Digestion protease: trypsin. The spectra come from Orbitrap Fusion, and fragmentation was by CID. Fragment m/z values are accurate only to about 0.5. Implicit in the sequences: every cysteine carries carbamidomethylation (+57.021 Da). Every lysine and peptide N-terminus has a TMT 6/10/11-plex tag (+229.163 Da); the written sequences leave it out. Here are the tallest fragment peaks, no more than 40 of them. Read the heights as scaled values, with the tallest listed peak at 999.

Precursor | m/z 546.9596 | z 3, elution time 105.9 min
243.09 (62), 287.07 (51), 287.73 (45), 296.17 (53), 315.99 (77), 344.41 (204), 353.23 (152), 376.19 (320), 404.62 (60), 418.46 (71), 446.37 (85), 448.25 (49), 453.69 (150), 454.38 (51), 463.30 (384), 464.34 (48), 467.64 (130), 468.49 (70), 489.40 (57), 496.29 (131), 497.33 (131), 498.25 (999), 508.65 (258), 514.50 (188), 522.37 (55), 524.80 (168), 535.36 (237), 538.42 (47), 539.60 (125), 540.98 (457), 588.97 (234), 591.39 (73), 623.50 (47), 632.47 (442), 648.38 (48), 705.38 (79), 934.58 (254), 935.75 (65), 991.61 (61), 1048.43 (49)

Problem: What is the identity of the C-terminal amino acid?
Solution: Lysine, K.

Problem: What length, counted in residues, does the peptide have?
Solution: 11 residues long.

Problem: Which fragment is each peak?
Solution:
376.19: y1 +K
463.30: y2 +S
591.39: y3 +Q
296.17: y3++
648.38: y4 +G
705.38: y5 +G
353.23: y5++
934.58: b6
467.64: b6++
991.61: b7 +G
496.29: b7++
1048.43: b8 +G
524.80: b8++
588.97: b9++ +Q
632.47: b10++ +S
344.41: y5-H2O++
446.37: y2-NH3 or b2-H3PO4
539.60: y9-H2O++ or b9-H3PO4++
514.50: p-H3PO4+++
540.98: p-H2O+++
464.34: y2 iso1
935.75: b6 iso1

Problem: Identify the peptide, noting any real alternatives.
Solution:
  FS[Phospho]PPPVGGQSK (prob. 0.99)

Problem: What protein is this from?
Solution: Protein TANC2 (Tanc2, A2A690), residues 1520 to 1530.

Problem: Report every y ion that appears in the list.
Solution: y1, y2, y3, y4 and y5.

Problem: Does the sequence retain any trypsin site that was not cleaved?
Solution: Missed cleavages: none.

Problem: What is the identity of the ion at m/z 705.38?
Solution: m/z 705.38 is identified as y5, representing the last 5 residues (GGQSK), charge 1+.